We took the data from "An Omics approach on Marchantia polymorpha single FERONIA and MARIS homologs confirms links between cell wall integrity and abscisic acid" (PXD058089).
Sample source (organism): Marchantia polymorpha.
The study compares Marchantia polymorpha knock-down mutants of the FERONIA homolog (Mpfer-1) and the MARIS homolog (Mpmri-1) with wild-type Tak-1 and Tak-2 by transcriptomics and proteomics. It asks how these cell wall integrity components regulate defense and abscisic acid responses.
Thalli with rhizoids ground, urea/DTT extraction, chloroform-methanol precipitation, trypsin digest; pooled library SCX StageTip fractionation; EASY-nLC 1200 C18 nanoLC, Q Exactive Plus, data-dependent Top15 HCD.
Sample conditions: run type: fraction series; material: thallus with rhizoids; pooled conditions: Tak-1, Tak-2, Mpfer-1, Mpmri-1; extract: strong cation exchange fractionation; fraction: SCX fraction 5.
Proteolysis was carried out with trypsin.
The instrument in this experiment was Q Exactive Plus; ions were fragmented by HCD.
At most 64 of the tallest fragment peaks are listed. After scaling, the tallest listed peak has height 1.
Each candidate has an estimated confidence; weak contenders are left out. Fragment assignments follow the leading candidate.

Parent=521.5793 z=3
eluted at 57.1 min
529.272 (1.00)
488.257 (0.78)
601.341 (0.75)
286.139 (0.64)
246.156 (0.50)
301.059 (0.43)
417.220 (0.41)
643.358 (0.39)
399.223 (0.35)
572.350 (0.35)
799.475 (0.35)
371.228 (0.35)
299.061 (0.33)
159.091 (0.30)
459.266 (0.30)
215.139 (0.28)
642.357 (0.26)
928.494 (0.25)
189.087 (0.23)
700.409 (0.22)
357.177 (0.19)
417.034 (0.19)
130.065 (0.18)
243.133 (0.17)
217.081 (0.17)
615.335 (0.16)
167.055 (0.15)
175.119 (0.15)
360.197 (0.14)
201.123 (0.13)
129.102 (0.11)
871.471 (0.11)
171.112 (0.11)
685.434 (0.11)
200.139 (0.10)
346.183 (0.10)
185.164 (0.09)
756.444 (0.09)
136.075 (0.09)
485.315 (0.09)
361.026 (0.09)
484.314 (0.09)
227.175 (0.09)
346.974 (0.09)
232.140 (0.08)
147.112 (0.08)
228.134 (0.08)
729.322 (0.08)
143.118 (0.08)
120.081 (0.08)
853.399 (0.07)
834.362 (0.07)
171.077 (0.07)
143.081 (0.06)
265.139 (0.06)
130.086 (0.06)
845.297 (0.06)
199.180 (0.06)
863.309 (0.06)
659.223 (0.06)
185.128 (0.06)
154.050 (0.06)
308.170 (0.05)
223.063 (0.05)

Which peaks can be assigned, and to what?
- 175.119: y(1)
- 232.140: y(2)
- 346.183: y(3)
- 417.220: y(4)
- 488.257: y(5)
- 601.341: y(6)
- 700.409: y(7)
- 217.081: b(2)
- 863.309: b(8)
- 659.223: b(7)-H2O
- 845.297: b(8)-H2O
- 189.087: a(2)
- 159.091: imm(W)

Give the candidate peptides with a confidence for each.
- SESGNDSWVIAANGR | 99%
Likely also present: LGDIIPADAR [z=2] - b(2) 171.112, y(2) 246.156, b(3) 286.139, b(4) 399.223, y(5) 529.272, y(6) 642.357